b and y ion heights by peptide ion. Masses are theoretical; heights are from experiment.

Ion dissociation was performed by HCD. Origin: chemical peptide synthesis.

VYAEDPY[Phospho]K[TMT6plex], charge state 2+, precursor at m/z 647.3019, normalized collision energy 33
mz:263.139 ab:428 b2 | mz:334.176 ab:214 b3 | mz:376.276 ab:119 y1 | mz:416.196 ab:309 y4(2+) | mz:463.219 ab:48 b4
mz:480.717 ab:24 y5(2+) | mz:516.236 ab:24 y6(2+) | mz:578.246 ab:48 b5 | mz:619.305 ab:83 y2 | mz:716.358 ab:999 y3
mz:831.385 ab:250 y4 | mz:960.428 ab:48 y5 | mz:1031.465 ab:119 y6

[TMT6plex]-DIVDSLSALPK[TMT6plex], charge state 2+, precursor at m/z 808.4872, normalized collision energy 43
mz:345.197 ab:769 b1 | mz:376.276 ab:200 y1 | mz:429.287 ab:20 y6(2+) | mz:458.281 ab:350 b2 | mz:473.328 ab:999 y2
mz:557.350 ab:170 b3 | mz:586.413 ab:80 y3 | mz:657.450 ab:30 y4 | mz:672.377 ab:470 b4 | mz:744.482 ab:50 y5
mz:759.409 ab:210 b5 | mz:857.566 ab:10 y6 | mz:872.493 ab:100 b6 | mz:944.598 ab:20 y7 | mz:959.525 ab:150 b7
mz:1030.562 ab:80 b8 | mz:1059.625 ab:10 y8 | mz:1143.646 ab:30 b9

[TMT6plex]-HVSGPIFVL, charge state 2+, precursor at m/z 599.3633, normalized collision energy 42
mz:132.102 ab:40 y1 | mz:231.170 ab:90 y2 | mz:305.679 ab:240 b4(2+) | mz:354.206 ab:999 b5(2+) | mz:367.229 ab:340 b1
mz:410.748 ab:60 b6(2+) | mz:466.298 ab:270 b2 | mz:553.330 ab:170 b3 | mz:610.351 ab:669 b4 | mz:707.404 ab:70 b5
mz:820.488 ab:260 b6 | mz:967.556 ab:50 b7

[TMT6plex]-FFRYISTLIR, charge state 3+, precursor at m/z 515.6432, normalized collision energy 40
mz:175.119 ab:999 y1 | mz:288.203 ab:80 y2 | mz:340.708 ab:270 b3(2+) | mz:377.239 ab:210 b1 | mz:401.287 ab:80 y3
mz:502.335 ab:100 y4 | mz:522.297 ab:190 b6(2+) | mz:524.307 ab:130 b2 | mz:572.821 ab:320 b7(2+) | mz:589.367 ab:490 y5
mz:629.363 ab:150 b8(2+) | mz:702.451 ab:250 y6 | mz:865.514 ab:210 y7 | mz:1144.635 ab:60 b7

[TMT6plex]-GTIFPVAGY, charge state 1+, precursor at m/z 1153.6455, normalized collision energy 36
mz:182.081 ab:40 y1 | mz:239.103 ab:20 y2 | mz:287.192 ab:120 b1 | mz:310.140 ab:30 y3 | mz:388.239 ab:879 b2
mz:501.323 ab:999 b3 | mz:506.261 ab:70 y5 | mz:648.392 ab:849 b4 | mz:653.329 ab:20 y6 | mz:745.445 ab:110 b5
mz:844.513 ab:150 b6 | mz:915.550 ab:50 b7 | mz:972.572 ab:10 b8

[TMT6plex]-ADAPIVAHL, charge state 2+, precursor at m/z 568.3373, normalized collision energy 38
mz:269.161 ab:919 y2 | mz:301.207 ab:70 b1 | mz:340.198 ab:210 y3 | mz:416.234 ab:440 b2 | mz:439.266 ab:50 y4
mz:487.271 ab:709 b3 | mz:502.790 ab:40 b8(2+) | mz:584.324 ab:230 b4 | mz:649.403 ab:10 y6 | mz:697.408 ab:999 b5
mz:720.440 ab:10 y7 | mz:796.477 ab:589 b6 | mz:867.514 ab:539 b7

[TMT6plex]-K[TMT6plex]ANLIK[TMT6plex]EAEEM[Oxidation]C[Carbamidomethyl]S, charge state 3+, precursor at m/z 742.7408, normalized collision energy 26
mz:266.081 ab:961 y2 | mz:294.218 ab:134 b1(2+) | mz:329.736 ab:115 b2(2+) | mz:386.758 ab:307 b3(2+) | mz:413.116 ab:365 y3
mz:443.300 ab:538 b4(2+) | mz:499.842 ab:596 b5(2+) | mz:542.159 ab:77 y4 | mz:587.428 ab:115 b1 | mz:678.471 ab:768 b6(2+)
mz:772.508 ab:58 b3 | mz:778.511 ab:673 b8(2+) | mz:843.032 ab:941 b9(2+) | mz:871.281 ab:58 y7 | mz:907.553 ab:999 b10(2+)
mz:981.071 ab:519 b11(2+) | mz:998.676 ab:38 b5 | mz:1228.539 ab:115 y8 | mz:1341.623 ab:58 y9

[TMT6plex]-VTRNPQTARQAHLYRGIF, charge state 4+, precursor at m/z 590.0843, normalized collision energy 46
mz:166.086 ab:999 y1 | mz:293.697 ab:831 b3(2+) | mz:329.239 ab:831 b1 | mz:350.719 ab:410 b4(2+) | mz:399.245 ab:74 b5(2+)
mz:418.581 ab:179 b9(3+) | mz:430.286 ab:421 b2 | mz:453.253 ab:84 y7(2+) | mz:463.274 ab:263 b6(2+) | mz:484.946 ab:95 b11(3+)
mz:492.293 ab:242 y4 | mz:513.798 ab:294 b7(2+) | mz:530.632 ab:725 b12(3+) | mz:549.317 ab:305 b8(2+) | mz:568.327 ab:116 b13(3+)
mz:622.681 ab:137 b14(3+) | mz:627.367 ab:337 b9(2+) | mz:643.350 ab:105 y16(3+) | mz:655.356 ab:558 y5 | mz:666.370 ab:126 y11(2+)
mz:716.894 ab:337 y12(2+) | mz:726.915 ab:179 b11(2+) | mz:768.440 ab:768 y6 | mz:795.445 ab:294 b12(2+) | mz:829.450 ab:326 y14(2+)
mz:905.499 ab:389 y7 | mz:933.518 ab:168 b14(2+) | mz:976.536 ab:242 y8 | mz:1104.595 ab:147 y9

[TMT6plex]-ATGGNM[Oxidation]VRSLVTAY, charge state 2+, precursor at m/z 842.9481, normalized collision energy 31
mz:182.081 ab:194 y1 | mz:253.118 ab:122 y2 | mz:301.207 ab:999 b1 | mz:354.166 ab:224 y3 | mz:402.255 ab:459 b2
mz:459.276 ab:184 b3 | mz:516.298 ab:92 b4 | mz:516.777 ab:336 b8(2+) | mz:560.293 ab:112 b9(2+) | mz:616.835 ab:326 b10(2+)
mz:630.341 ab:184 b5 | mz:666.369 ab:693 b11(2+) | mz:716.893 ab:816 b12(2+) | mz:752.411 ab:948 b13(2+) | mz:777.376 ab:204 b6
mz:876.445 ab:153 b7 | mz:908.520 ab:153 y8 | mz:1283.641 ab:122 y12 | mz:1384.689 ab:204 y13